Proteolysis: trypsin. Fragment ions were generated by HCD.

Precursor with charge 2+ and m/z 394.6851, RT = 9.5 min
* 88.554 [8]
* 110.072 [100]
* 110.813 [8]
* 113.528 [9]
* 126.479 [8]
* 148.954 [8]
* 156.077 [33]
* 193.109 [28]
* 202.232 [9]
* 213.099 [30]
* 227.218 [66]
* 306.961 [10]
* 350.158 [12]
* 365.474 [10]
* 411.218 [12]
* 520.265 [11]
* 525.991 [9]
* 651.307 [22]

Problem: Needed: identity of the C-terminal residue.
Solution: That is histidine (H).

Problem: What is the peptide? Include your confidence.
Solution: HMGLHGH
Assignment confidence: 0.99
Also possible: n/a

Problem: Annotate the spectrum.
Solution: 156.077: y1 +H | 213.099: y2 +G | 350.158: y3 +H | 520.265: y5 +GL | 651.307: y6 +M | 110.072: imm. H

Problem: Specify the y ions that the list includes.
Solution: y1, y2, y3, y5 and y6.

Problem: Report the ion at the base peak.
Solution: The peak at m/z 110.072 is assigned to imm. H, which represents the immonium ion of histidine.

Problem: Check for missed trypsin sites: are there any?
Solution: There are none.

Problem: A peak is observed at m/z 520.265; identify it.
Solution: Ion: y5. m/z: 520.265. Corresponds to the last 5 residues (GLHGH), charge 1+.